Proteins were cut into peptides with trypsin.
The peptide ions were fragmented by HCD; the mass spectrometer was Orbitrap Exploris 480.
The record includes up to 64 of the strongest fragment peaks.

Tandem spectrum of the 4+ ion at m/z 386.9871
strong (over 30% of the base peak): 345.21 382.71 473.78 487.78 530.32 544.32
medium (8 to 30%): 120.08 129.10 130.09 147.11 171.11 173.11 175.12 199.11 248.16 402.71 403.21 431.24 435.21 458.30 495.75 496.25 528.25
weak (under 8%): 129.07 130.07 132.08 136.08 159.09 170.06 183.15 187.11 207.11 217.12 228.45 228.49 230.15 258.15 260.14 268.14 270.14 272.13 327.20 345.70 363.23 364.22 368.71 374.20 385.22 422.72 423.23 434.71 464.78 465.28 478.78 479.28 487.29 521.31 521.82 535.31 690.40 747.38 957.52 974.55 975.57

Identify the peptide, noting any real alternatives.
QRPRPEPLIIPTK (high, 99%)

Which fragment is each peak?
| m/z | ion |
|---|---|
| 487.78 | b8++ |
| 345.21 | y3 |
| 544.32 | b9++ |
| 382.71 | b6++ |
| 248.16 | y2 |
| 147.11 | y1 |
| 431.24 | b7++ |
| 129.10 | y1-H2O |
| 171.11 | int(PT-CO) |
| 199.11 | int(PT) |
| 173.11 | y3++ |
| 130.09 | y1-NH3 |
| 458.30 | y4 |
| 230.15 | y2-H2O |
| 327.20 | y3-H2O |
| 974.55 | b8 |
| 422.72 | b7-NH3++ |
| 747.38 | b6-NH3 |
| 478.78 | b8-H2O++ |
| 957.52 | b8-NH3 |
| 374.20 | b6-NH3++ |
| 268.14 | b2-NH3 |
| 690.40 | int(PRPEPL) |